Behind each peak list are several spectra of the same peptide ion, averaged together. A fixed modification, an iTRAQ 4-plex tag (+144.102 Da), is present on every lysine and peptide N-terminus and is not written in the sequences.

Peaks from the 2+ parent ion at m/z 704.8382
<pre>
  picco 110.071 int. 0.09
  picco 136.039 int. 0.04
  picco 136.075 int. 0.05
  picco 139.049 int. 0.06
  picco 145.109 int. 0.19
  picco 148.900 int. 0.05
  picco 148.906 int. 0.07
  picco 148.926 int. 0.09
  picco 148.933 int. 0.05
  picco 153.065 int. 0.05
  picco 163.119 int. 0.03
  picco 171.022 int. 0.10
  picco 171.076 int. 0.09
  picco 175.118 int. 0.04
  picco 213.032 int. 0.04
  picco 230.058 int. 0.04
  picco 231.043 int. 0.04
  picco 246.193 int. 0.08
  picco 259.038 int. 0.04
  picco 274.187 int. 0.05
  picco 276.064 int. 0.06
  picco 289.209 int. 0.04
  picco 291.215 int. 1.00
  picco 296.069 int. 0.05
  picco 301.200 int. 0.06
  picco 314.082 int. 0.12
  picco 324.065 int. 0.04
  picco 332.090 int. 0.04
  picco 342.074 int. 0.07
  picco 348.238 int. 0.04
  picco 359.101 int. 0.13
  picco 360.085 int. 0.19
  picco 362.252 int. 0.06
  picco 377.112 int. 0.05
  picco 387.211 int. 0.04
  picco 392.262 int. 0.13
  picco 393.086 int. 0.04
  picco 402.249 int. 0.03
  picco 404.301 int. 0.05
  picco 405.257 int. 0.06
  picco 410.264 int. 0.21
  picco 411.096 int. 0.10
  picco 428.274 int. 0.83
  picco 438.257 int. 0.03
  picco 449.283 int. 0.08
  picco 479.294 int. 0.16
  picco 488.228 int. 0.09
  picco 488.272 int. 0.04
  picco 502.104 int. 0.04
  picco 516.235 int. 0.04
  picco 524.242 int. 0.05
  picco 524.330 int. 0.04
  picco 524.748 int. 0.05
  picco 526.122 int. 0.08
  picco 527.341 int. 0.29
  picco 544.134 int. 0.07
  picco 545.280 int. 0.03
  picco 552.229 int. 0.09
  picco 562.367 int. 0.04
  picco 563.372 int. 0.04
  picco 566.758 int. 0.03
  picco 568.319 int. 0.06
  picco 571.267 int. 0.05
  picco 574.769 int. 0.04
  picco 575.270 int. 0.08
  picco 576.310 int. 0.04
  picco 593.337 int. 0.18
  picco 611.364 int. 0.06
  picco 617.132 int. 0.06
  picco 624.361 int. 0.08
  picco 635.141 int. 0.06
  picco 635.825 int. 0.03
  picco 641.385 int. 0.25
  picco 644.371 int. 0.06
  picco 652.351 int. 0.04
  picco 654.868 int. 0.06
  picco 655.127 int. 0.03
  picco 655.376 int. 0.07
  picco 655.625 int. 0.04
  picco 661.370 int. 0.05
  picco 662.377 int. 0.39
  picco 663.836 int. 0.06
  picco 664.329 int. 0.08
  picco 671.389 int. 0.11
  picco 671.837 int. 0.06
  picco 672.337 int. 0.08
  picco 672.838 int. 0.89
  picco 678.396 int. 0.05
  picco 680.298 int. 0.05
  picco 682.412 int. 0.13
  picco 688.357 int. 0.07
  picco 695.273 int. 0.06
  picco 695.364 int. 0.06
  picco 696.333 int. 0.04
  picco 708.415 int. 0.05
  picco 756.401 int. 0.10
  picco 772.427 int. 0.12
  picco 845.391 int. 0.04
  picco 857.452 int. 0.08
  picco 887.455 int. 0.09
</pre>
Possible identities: {"M[Oxidation]METYNSTK": 0.65, "MM[Oxidation]ETYNSTK": 0.30}
Too few site-determining ions to place the modification firmly.
Peaks accounted for for the first candidate: y1+ = 291.215; y2+ = 392.262; y3+ = 479.294; y4+ = 593.337; y5+ = 756.401; y6+ = 857.452; b3+ = 552.229; y1-NH3+ = 274.187; y4-NH3+ = 576.310; b3-CH4SO+ = 488.228; p-CH4SO++ = 672.838; imm(Y) = 136.075; intact tag = 145.109

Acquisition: Source species: Plasmodium falciparum. Tandem mass spectra were obtained by HCD.